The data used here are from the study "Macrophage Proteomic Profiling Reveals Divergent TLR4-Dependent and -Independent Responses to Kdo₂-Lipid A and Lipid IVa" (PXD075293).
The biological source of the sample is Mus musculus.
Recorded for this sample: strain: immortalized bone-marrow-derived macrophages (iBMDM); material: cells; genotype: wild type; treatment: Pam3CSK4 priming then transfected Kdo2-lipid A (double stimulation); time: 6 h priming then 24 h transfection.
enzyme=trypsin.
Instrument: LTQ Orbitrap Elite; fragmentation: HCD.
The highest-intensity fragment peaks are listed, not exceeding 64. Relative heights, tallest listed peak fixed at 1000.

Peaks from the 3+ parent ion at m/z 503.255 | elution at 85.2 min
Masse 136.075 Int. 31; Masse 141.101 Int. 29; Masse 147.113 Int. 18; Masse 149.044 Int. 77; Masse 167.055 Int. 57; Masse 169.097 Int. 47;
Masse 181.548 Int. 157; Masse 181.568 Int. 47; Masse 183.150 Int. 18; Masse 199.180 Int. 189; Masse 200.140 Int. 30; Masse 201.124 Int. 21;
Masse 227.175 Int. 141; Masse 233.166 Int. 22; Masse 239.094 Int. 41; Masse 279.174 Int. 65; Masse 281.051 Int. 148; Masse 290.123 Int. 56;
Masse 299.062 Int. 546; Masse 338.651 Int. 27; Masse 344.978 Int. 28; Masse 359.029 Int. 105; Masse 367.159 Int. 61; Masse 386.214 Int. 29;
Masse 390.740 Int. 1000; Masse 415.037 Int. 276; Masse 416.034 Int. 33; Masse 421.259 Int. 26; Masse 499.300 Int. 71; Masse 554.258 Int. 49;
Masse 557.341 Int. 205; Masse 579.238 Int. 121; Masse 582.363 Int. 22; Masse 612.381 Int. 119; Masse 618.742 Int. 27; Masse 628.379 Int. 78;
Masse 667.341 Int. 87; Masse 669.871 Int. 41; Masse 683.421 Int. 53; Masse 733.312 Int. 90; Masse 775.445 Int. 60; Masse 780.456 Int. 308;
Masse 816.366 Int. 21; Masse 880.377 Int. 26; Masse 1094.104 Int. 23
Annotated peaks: y(5) = 557.341, y(5)++ = 279.174, y(6) +A = 628.379, y(7) +F = 775.445, b(4) = 579.238, b(4)++ = 290.123, b(5)++ +P = 338.651, b(6) +G = 733.312, b(6)++ = 367.159, b(7) +F = 880.377
Proposed peptide: HFFM[+15.9949]PGFAPLTAR [0.75] / anything else [0.25]